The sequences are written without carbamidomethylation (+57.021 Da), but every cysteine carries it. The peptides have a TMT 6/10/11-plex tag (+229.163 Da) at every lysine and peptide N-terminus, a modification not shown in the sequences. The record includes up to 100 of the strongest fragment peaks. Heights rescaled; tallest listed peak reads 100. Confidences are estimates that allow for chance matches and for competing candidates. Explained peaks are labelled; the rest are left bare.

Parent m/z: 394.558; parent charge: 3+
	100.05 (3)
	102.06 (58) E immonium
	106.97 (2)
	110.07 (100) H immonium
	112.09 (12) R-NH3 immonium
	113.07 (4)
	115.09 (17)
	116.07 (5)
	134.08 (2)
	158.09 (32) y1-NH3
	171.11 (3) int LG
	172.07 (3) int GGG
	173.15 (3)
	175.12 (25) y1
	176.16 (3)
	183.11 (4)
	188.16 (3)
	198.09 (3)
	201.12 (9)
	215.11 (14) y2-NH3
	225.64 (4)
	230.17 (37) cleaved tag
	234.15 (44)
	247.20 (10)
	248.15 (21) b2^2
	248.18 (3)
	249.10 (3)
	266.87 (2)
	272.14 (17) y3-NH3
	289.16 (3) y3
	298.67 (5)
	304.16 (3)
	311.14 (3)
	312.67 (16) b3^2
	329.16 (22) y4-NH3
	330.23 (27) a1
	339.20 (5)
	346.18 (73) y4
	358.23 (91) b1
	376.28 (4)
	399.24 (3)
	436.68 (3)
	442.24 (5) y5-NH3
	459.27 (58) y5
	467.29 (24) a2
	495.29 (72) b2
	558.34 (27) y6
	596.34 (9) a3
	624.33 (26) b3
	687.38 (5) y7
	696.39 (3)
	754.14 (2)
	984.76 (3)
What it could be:
1) QHEVLGGGR, probability 99%
Elemental formula: C47[13C]4H85N16[15N]O15 | Bonds covered: 7 of 8 | Taxon: Homo sapiens | Residues whose order the peaks leave open: none

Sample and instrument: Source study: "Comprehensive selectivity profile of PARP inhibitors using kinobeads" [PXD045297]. The analysed material came from Homo sapiens. Experimental condition: material: lysate mix of HEK293, K-562, HepG2 cells and placenta; method: kinobeads pull-down, TMT labelled. Proteins were proteolysed with trypsin.